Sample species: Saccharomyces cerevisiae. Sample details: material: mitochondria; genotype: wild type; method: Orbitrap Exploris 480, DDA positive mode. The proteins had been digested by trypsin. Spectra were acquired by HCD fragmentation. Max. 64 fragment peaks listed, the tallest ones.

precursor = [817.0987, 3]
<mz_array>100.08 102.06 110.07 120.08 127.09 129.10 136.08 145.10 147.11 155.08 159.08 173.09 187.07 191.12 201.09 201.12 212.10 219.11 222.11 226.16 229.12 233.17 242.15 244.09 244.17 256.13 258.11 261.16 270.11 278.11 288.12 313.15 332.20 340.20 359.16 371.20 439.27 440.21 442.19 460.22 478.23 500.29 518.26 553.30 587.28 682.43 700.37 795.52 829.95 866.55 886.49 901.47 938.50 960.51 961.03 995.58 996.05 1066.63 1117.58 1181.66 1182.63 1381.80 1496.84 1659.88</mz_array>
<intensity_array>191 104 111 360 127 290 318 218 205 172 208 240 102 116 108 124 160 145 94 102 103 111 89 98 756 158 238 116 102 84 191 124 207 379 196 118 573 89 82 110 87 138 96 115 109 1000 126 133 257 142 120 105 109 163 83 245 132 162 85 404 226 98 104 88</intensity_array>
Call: ATTGEAFLYNSIDAEAIPNKVPK (prob. 0.99)
Chemical formula: C110H173N27O36 | Error: +8.4 ppm | Matched intensity: 76% | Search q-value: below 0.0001 | Protein match: Mitochondrial chaperone TCM62 (TCM62, P38228) | Location: 379-401 | Organism: Saccharomyces cerevisiae | Neutral mass: 2448.274 Da
Matched peaks: 147.11 (y(1)), 244.17 (y(2)), 682.43 (y(6)), 795.52 (y(7)), 866.55 (y(8)), 995.58 (y(9)), 1066.63 (y(10)), 1181.66 (y(11)), 829.95 (y(15)^2+), 886.49 (y(16)^2+), 173.09 (b(2)), 129.10 (y(1)-H2O), 226.16 (y(2)-H2O), 155.08 (b(2)-H2O), 256.13 (b(3)-H2O), 313.15 (b(4)-H2O), 442.19 (b(5)-H2O), 145.10 (a(2)), 159.08 (int. TG), 187.07 (int. GE), 191.12 (int. AF-CO), 201.09 (int. EA), 201.12 (int. SI), 212.10 (int. PN), 219.11 (int. AF), 229.12 (int. ID), 233.17 (int. FL-CO), 258.11 (int. GEA), 261.16 (int. FL), 270.11 (int. TGE-H2O), 278.11 (int. YN), 288.12 (int. TGE), 332.20 (int. AFL), 340.20 (int. PNK), 359.16 (int. TGEA), 439.27 (int. PNKV), 478.23 (int. LYNS), 102.06 (imm(E)), 120.08 (imm(F)), 136.08 (imm(Y))